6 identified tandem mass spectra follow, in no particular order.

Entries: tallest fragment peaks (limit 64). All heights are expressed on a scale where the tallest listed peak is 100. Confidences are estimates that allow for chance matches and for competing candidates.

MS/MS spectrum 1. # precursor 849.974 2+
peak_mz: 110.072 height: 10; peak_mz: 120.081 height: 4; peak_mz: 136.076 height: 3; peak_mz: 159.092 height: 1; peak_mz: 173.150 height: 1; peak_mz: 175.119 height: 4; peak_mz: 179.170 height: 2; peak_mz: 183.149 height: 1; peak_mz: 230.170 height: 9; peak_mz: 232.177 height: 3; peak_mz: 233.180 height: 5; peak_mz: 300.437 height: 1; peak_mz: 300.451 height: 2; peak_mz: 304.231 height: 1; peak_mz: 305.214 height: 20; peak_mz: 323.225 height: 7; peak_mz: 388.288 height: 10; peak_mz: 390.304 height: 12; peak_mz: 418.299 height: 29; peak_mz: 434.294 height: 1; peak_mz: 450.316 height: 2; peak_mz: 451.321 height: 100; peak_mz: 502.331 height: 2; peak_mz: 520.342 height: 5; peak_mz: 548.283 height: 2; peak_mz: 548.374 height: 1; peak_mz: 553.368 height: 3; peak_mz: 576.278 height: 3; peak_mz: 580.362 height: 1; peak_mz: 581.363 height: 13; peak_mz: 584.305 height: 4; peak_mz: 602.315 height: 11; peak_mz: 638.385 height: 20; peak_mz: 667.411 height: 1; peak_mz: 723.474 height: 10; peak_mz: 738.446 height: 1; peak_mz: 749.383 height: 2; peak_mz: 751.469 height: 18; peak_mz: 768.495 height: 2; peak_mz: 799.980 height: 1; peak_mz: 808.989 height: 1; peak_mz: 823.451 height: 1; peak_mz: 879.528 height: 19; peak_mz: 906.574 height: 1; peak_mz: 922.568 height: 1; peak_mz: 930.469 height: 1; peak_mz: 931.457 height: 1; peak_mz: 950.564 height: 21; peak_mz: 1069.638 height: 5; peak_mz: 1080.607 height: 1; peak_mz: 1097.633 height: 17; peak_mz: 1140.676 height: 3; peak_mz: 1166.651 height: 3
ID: (+304.21)-LYGIQAFC(+47.98)K(+304.21)
Conf.: very likely
Protein match: GrpE protein homolog 1, mitochondrial (GRPEL1, Q9HAV7)
Marked peaks:
- y1, 451.321
- y2, 602.315
- y3, 749.383
- b1, 418.299
- b2, 581.363
- b3, 638.385
- b4, 751.469
- b5, 879.528
- b6, 950.564
- b7, 1097.633
- y1-NH3, 434.294
- y2-H2O, 584.305
- y5-NH3, 931.457
- b7-NH3, 1080.607
- a1, 390.304
- a2, 553.368
- a4, 723.474
- a6, 922.568
- a7, 1069.638
- imm(F), 120.081
- imm(Y), 136.076
- intact tag, 305.214

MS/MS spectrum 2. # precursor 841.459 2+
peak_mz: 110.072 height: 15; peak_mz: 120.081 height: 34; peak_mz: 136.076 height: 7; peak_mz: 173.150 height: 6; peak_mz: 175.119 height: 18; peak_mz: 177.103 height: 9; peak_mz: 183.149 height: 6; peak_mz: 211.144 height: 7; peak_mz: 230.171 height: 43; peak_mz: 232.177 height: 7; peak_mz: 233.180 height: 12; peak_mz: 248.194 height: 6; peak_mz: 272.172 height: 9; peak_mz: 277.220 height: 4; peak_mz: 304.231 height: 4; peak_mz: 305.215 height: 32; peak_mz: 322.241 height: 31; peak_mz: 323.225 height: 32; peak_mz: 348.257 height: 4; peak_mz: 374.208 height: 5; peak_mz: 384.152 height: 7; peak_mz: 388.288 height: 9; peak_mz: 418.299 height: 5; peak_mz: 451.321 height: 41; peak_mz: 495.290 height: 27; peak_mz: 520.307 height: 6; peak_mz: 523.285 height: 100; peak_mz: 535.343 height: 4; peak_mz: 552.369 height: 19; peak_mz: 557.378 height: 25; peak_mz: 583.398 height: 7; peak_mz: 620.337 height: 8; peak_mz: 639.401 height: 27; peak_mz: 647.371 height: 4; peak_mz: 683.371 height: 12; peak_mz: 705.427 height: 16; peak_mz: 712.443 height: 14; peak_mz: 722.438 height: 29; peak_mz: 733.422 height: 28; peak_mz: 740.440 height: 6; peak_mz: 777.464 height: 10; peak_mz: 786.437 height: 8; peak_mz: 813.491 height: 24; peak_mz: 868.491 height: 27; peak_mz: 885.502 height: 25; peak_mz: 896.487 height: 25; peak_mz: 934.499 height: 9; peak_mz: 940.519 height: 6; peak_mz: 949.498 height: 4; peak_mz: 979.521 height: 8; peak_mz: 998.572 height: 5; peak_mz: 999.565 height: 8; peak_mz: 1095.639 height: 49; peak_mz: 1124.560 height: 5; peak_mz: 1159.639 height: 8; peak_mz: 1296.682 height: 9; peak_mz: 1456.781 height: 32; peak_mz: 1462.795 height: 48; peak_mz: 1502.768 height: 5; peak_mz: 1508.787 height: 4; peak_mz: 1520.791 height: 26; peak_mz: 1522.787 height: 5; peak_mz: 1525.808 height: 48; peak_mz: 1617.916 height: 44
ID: (+304.21)-W(+31.99)PLYM(+15.99)STK(+304.21)
Conf.: very likely
Protein match: Isocitrate dehydrogenase [NADP], mitochondrial (IDH2, P48735)
Marked peaks:
- y1, 451.321
- y2, 552.369
- y3, 639.401
- y4, 786.437
- y5, 949.498
- y7, 1159.639
- b1, 523.285
- b2, 620.337
- b3, 733.422
- b4, 896.487
- y2-NH3, 535.343
- y4-CH4SO, 722.438
- y5-CH4SO, 885.502
- y7-CH4SO, 1095.639
- b5-CH4SO, 979.521
- a1, 495.290
- a3, 705.427
- a4, 868.491
- PLY internal, 374.208
- imm(Y), 136.076
- intact tag, 305.215

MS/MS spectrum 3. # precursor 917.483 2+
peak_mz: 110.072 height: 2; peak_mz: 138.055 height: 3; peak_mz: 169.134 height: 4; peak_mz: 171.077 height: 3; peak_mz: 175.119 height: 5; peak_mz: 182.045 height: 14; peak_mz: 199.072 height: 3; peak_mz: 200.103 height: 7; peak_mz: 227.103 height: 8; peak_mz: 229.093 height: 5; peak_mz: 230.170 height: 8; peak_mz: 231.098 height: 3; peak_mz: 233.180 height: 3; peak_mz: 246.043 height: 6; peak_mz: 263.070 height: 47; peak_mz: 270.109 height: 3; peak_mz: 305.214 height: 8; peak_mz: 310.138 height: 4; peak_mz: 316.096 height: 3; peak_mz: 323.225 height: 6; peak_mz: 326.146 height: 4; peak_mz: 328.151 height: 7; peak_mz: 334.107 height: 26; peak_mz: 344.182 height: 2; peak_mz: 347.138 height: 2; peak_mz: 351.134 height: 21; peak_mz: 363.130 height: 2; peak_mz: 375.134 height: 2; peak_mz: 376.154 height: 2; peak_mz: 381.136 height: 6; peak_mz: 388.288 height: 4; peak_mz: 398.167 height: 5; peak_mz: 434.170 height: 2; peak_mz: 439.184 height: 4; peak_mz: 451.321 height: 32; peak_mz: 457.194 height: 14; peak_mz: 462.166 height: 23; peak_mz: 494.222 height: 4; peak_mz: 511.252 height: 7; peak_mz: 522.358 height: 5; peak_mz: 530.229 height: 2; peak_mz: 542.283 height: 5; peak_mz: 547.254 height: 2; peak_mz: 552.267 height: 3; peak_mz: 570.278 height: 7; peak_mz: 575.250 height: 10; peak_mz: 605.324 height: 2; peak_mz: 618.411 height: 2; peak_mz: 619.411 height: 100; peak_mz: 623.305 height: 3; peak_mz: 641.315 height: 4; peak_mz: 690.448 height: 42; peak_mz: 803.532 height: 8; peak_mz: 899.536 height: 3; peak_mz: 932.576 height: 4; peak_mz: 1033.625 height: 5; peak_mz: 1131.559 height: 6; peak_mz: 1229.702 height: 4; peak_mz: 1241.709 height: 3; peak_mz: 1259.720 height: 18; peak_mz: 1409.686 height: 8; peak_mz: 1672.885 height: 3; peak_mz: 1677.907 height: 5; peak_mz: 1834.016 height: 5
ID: DM(+15.99)AQLPETEIAPAK(+304.21)
Conf.: near certain
Protein match: Microtubule-associated protein 4 (MAP4, P27816)
Marked peaks:
- y1, 451.321
- y2, 522.358
- y3, 619.411
- y4, 690.448
- y5, 803.532
- y6, 932.576
- y7, 1033.625
- y9, 1259.720
- b2, 263.070
- b3, 334.107
- b4, 462.166
- b5, 575.250
- y9-H2O, 1241.709
- b2-CH4SO, 199.072
- b3-CH4SO, 270.109
- b3-H2O, 316.096
- b4-CH4SO, 398.167
- b5-CH4SO, 511.252
- a4, 434.170
- a5, 547.254
- AQ internal, 200.103
- PE internal, 227.103
- ET internal, 231.098
- PET-H2O internal, 310.138
- PET internal, 328.151
- TEI internal, 344.182
- M(+15.99)AQ internal, 347.138
- PETE internal, 457.194
- PETEI internal, 570.278
- PETEIA internal, 641.315
- intact tag, 305.214

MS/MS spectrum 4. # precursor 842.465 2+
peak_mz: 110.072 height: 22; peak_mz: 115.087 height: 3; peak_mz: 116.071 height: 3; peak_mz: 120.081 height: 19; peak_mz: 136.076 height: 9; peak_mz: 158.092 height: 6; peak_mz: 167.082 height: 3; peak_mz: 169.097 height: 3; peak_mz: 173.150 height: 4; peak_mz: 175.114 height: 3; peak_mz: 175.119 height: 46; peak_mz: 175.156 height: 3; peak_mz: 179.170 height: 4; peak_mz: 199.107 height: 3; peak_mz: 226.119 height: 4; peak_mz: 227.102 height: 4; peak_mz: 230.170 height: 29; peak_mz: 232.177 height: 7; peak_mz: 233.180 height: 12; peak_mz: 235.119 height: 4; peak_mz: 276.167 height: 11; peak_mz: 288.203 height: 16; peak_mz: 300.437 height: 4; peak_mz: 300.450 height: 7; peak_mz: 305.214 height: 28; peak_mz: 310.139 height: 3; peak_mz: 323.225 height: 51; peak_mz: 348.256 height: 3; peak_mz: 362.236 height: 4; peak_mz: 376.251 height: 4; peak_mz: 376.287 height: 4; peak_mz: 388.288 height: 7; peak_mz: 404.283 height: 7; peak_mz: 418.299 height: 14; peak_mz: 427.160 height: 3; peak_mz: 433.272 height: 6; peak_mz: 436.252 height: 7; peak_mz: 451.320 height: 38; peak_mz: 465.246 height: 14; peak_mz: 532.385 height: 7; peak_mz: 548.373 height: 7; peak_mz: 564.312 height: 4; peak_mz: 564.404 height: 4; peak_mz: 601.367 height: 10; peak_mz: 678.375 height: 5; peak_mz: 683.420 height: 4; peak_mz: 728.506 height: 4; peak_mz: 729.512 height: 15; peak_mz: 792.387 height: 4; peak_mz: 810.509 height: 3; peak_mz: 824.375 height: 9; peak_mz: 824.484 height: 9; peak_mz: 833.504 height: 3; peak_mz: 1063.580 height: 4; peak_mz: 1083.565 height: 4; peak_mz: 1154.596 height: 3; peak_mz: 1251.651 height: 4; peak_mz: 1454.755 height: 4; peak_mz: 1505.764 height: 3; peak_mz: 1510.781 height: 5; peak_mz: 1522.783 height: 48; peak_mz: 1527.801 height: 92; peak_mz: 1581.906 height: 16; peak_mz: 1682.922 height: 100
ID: (+304.21)-GASTGIYEALELR
Conf.: very likely
Termini: one end was not made by the enzyme
Marked peaks:
- y1, 175.119
- y2, 288.203
- y5, 601.367
- y9, 1063.580
- y11, 1251.651
- b1, 362.236
- b2, 433.272
- b5, 678.375
- b8, 1083.565
- b9, 1154.596
- y1-NH3, 158.092
- imm(Y), 136.076
- intact tag, 305.214

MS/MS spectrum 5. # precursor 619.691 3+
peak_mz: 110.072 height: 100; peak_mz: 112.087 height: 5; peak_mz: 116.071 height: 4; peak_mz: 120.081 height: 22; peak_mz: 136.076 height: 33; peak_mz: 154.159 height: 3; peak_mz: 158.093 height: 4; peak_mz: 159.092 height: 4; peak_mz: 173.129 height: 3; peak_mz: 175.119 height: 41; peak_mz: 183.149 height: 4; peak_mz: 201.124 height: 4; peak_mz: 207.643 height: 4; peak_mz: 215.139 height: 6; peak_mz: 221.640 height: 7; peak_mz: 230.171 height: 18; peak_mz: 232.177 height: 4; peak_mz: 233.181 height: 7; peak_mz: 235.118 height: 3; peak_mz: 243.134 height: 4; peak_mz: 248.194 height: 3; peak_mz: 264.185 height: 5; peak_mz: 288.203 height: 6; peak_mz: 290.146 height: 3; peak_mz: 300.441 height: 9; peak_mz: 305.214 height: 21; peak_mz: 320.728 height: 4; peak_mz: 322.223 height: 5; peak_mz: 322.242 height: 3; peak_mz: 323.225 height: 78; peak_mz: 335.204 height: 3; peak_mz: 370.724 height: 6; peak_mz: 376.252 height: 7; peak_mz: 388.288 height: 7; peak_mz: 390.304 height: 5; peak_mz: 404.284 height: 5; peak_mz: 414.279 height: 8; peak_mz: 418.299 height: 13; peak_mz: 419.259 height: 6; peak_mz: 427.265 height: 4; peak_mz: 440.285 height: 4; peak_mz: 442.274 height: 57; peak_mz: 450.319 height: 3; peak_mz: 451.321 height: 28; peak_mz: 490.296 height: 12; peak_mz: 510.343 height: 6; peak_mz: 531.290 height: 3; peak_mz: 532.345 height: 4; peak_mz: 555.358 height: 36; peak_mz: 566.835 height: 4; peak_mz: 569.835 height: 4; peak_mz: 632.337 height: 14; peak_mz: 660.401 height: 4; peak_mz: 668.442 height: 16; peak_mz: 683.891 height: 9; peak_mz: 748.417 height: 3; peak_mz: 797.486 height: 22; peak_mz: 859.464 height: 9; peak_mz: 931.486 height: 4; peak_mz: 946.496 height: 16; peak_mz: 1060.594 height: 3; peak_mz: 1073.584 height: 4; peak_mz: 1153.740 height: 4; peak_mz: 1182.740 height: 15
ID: (+304.21)-HILELSNLTIQDR at M+1
Conf.: near certain
Protein match: Titin (TTN, Q8WZ42)
Marked peaks:
- y1, 175.119
- y2, 290.146
- y4, 531.290
- y5, 632.337
- y7, 859.464
- y8, 946.496
- b1, 442.274
- b1 2+, 221.640
- b2, 555.358
- b3, 668.442
- b4, 797.486
- y1-NH3, 158.093
- b6-H2O 2+, 490.296
- a1, 414.279
- LS-CO internal, 173.129
- LS internal, 201.124
- LT internal, 215.139
- LE internal, 243.134
- imm(H), 110.072
- imm(R-NH3), 112.087
- intact tag, 305.214

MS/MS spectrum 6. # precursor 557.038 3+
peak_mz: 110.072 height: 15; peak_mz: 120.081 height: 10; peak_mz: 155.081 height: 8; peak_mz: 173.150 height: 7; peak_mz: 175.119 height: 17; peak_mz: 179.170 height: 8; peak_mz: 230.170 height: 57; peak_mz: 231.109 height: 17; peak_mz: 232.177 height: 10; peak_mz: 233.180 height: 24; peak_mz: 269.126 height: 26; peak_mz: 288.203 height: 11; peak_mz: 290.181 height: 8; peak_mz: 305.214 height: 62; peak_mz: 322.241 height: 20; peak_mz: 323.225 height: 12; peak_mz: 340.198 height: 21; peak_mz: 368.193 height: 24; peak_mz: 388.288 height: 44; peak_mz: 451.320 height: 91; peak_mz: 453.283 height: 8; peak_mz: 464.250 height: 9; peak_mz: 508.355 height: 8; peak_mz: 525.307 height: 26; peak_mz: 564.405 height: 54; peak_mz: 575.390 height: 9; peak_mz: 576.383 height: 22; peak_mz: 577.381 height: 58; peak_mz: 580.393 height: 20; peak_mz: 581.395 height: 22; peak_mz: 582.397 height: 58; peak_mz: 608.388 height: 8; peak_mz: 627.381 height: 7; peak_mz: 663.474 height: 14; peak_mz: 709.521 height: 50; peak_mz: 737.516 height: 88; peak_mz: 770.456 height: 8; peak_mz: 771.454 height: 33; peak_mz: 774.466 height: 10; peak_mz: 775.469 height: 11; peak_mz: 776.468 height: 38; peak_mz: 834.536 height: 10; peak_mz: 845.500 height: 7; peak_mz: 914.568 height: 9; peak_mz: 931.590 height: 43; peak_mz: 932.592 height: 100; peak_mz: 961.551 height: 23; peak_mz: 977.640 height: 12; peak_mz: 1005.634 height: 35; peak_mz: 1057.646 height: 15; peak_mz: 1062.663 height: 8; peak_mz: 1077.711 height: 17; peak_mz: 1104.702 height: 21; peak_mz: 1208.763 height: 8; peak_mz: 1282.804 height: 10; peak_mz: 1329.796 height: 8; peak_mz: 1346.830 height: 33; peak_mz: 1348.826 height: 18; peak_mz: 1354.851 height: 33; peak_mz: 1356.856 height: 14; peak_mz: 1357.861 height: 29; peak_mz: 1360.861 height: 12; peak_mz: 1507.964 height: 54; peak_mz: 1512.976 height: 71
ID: (+304.21)-K(+304.21)PGNVLK(+304.21) at M+1
Conf.: near certain
Protein match: Neuropilin-1 (NRP1, O14786)
Marked peaks:
- y1, 451.320
- y2, 564.405
- y3, 663.474
- y5, 834.536
- y6, 931.590
- b1, 737.516
- b4, 1005.634
- b5, 1104.702
- y6-NH3, 914.568
- a1, 709.521
- a4, 977.640
- PGN internal, 269.126
- PGNV internal, 368.193
- intact tag, 305.214
- y6 13C, 932.592

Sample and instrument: Sample origin: Homo sapiens. The proteins underwent trypsin digestion. The spectra were recorded on Q Exactive HF-X. The software merged each recognised isotope cluster into one peak at charge 1.